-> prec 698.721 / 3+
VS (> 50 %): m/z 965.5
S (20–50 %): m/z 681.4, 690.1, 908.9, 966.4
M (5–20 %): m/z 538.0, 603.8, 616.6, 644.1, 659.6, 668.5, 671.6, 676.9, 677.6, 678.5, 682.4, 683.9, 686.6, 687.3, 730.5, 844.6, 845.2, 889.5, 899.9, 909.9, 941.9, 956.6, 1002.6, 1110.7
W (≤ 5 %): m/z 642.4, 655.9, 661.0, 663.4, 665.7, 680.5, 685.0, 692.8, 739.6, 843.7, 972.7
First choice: LVAPLLATVTILDDDHAGIF, 0.70 / NYKIPAKTLVQVASFAMGR, 0.05
More than one peptide fits the precursor and some of the fragments.
Measured neutral mass: 2093.141 Da
Peak labels for the first candidate: 538.0 (b11-H2O++) | 603.8 (b12++) | 659.6 (y6+) | 661.0 (b13++) | 678.5 (b7+) | 844.6 (b16++) | 889.5 (y8+) | 908.9 (b18++) | 941.9 (y18++) | 965.5 (b19++) | 1002.6 (y9+)

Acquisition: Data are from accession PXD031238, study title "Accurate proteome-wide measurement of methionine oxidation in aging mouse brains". The origin of the sample is Mus musculus. Sample conditions: strain: C57BL/6; material: brain cortex. Protease: trypsin. Fragmentation by CID; spectra measured on Orbitrap Fusion Lumos. Fragment tolerance: 0.5 m/z.